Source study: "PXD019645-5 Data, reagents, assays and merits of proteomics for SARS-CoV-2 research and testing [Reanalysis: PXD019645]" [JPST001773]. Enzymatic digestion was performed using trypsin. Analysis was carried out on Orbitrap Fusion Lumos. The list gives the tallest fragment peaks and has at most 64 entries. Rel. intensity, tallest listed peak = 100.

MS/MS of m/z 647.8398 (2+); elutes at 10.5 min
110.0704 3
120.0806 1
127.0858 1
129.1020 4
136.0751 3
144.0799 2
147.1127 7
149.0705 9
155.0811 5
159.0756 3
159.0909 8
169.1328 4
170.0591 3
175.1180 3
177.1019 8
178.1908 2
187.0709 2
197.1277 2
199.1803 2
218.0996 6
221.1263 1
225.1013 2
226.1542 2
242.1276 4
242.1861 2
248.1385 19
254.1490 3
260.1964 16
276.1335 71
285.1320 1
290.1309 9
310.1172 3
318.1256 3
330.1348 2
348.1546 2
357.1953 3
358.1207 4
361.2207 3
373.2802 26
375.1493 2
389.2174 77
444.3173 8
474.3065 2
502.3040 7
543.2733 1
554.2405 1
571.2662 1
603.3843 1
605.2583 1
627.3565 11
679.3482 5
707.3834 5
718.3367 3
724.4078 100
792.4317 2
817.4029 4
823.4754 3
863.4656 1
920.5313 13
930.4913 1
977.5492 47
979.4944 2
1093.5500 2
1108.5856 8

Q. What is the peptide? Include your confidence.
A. NIDEVFVLM(ox)AK
Assignment confidence: 95%
Runners-up: none in contention

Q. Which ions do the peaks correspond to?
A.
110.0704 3 ?
120.0806 1 imm F
127.0858 1 ?
129.1020 4 y1-H2O+
136.0751 3 ?
144.0799 2 ?
147.1127 7 y1+
149.0705 9 ?
155.0811 5 ?
159.0756 3 ?
159.0909 8 ?
169.1328 4 ?
170.0591 3 ?
175.1180 3 ?
177.1019 8 ?
178.1908 2 ?
187.0709 2 ?
197.1277 2 ?
199.1803 2 ?
218.0996 6 ?
221.1263 1 ?
225.1013 2 ?
226.1542 2 ?
242.1276 4 ?
242.1861 2 ?
248.1385 19 ?
254.1490 3 ?
260.1964 16 ?
276.1335 71 ?
285.1320 1 ?
290.1309 9 ?
310.1172 3 ?
318.1256 3 ?
330.1348 2 ?
348.1546 2 y3-NH3+
357.1953 3 ?
358.1207 4 ?
361.2207 3 ?
373.2802 26 ?
375.1493 2 ?
389.2174 77 ?
444.3173 8 ?
474.3065 2 ?
502.3040 7 ?
543.2733 1 a5+
554.2405 1 b5-NH3+
571.2662 1 b5+
603.3843 1 ?
605.2583 1 ?
627.3565 11 ?
679.3482 5 ?
707.3834 5 y6-NH3+
718.3367 3 b6+
724.4078 100 y6+
792.4317 2 ?
817.4029 4 b7+
823.4754 3 y7+
863.4656 1 ?
920.5313 13 ?
930.4913 1 b8+
977.5492 47 ?
979.4944 2 ?
1093.5500 2 ?
1108.5856 8 ?

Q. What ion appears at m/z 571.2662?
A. You are looking at b5+ at m/z 571.2662, which corresponds to the first 5 residues (NIDEV), charge 1+.

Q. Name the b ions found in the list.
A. b5, b6, b7 and b8.

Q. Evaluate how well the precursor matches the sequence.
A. theoretical_mz=647.8392; error=+0.9 ppm.